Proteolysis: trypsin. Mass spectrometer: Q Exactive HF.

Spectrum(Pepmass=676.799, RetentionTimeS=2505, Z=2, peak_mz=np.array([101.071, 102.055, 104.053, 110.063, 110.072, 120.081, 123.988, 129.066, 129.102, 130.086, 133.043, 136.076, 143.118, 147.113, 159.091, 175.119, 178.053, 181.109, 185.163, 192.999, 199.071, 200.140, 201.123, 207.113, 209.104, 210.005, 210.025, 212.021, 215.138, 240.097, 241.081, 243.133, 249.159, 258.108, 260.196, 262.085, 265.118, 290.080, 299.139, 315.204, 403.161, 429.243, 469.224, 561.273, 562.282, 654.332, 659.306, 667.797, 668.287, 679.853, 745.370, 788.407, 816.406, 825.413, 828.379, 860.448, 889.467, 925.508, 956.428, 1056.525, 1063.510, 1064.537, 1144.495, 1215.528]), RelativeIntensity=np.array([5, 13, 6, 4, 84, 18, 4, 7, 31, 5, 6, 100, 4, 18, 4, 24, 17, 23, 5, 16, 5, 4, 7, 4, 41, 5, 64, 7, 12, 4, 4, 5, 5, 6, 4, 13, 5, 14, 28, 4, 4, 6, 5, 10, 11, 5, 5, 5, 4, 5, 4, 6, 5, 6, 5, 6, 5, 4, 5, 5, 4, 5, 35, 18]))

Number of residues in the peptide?
Residues: 11.

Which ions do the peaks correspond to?
y1+ +R 175.119
y3+ +MY 469.224
y6+ +VME 828.379
y7+ +Q 956.428
y9+ +GM 1144.495
y10+ +A 1215.528
b2+ +HA 209.104
a2+ 181.109
prec-H2O++ 667.797
prec-NH3++ 668.287
internal AG 129.066
Q immonium 101.071
E immonium 102.055
M immonium 104.053
H immonium 110.072
Y immonium 136.076

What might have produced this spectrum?
HAGMQVMEMYR
Match confidence: 99%

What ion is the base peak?
Peak m/z 136.076 -> Y immonium: the immonium ion of tyrosine.